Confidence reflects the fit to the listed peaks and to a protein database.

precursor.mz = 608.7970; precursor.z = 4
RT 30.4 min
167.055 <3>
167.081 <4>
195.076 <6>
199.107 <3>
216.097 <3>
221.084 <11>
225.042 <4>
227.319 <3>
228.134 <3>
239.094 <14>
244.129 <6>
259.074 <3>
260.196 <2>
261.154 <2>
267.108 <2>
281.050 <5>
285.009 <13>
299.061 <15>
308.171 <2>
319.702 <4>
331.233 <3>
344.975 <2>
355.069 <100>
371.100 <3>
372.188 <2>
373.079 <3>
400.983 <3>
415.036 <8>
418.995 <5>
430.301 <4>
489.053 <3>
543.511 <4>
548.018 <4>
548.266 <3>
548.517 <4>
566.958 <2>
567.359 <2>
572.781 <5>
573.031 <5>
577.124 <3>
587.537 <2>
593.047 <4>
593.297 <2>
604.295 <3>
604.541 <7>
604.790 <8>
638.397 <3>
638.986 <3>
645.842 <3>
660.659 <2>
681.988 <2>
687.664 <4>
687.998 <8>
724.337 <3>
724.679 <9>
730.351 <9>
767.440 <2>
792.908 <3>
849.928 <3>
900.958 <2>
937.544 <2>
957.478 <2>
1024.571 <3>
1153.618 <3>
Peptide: SGVQM(+15.99)NTNFFHESGLEAHVALK
P(correct): 99%
Mass error: -0.1 ppm
Share of listed intensity explained: 30%
Bonds covered: 16 of 21
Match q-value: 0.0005
Ions assigned: 260.196 y2, 331.233 y3, 430.301 y4, 567.359 y5, 638.397 y6, 319.702 y6^2, 767.440 y7, 937.544 y9, 1024.571 y10, 1153.618 y11, 645.842 y12^2, 792.908 y14^2, 849.928 y15^2, 566.958 y15^3, 957.478 y17^2, 687.664 y18^3, 730.351 y19^3, 548.018 y19^4, 572.781 y20^4, 244.129 b3, 372.188 b4, 604.295 precursor-H2O^4, 604.541 precursor-NH3^4, 548.266 y19^4+i, 548.517 y19^4+2i, 573.031 y20^4+i, 604.790 precursor-NH3^4+i, 687.998 y18^3+i

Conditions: Proteins digested either in solution (ISD) or by protein aggregation capture (PAC); optional plasma pretreatments coded SMSC and RPR; LC-MS/MS proteomics. Experimental condition: material: plasma. Digestion was done with trypsin. Fragmentation | HCD.